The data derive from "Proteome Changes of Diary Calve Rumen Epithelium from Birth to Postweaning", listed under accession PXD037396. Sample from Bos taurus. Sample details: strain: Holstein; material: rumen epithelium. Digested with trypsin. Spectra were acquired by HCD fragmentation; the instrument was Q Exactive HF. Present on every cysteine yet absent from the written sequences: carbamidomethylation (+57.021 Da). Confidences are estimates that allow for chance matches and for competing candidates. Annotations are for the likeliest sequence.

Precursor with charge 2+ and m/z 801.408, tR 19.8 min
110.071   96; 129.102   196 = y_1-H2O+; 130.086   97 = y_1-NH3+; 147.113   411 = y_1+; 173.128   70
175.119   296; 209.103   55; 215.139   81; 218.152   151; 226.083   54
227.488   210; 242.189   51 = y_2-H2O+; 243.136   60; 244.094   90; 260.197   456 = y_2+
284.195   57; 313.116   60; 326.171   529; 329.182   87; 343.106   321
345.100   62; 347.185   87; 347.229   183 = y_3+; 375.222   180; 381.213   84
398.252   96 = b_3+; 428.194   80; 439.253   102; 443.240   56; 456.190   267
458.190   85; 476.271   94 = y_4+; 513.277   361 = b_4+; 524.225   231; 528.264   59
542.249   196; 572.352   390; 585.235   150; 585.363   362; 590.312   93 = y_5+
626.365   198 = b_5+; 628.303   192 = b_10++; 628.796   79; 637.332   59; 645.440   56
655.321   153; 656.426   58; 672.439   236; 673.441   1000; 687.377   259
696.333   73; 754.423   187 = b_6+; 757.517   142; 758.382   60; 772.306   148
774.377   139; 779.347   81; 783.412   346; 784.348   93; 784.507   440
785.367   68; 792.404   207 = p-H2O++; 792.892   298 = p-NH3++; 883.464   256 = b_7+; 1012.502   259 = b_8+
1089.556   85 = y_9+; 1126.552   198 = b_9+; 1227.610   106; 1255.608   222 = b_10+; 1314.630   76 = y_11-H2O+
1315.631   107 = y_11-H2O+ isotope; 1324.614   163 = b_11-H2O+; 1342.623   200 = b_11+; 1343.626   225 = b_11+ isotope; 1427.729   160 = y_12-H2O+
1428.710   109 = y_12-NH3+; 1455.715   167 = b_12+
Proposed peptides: {"RLQDLQEENESLK": "99%"}
PTMs: none; Elemental formula: C66H112N20O26; Theoretical neutral mass: 1600.8057 Da; Matched intensity: 39%; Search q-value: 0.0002; Organism: Bos taurus